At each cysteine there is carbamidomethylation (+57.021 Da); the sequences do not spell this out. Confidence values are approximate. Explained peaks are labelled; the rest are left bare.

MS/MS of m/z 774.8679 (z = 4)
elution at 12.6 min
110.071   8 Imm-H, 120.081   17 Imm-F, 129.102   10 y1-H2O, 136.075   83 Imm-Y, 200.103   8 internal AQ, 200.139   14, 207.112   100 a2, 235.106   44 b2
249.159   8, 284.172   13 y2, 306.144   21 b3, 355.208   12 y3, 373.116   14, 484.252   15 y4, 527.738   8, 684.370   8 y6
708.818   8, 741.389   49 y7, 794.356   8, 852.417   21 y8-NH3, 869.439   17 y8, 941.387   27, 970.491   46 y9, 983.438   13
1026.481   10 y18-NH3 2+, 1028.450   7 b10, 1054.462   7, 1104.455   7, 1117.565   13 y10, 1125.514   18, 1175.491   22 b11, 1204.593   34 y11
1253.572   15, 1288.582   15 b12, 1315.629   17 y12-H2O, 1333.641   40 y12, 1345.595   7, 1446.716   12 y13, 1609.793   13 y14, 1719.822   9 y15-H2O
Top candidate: AYAANSHQGQM(ox)LAQYIESFTQGSIEAHK
Confidence in the match: 0.99
Modified residues: oxidation on M11
Formula: C134H202N38O45S
Theoretical neutral mass: 3095.4407 Da
Precursor mass error: +0.6 ppm
Share of listed intensity explained: 81%
Bonds covered: 17 of 27
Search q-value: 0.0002
Neutral mass: 3095.442 Da

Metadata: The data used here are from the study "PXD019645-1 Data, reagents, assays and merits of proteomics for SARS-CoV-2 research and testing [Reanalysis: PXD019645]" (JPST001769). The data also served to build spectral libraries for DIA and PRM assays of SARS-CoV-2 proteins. The protease here was trypsin. Instrument | Orbitrap Fusion Lumos.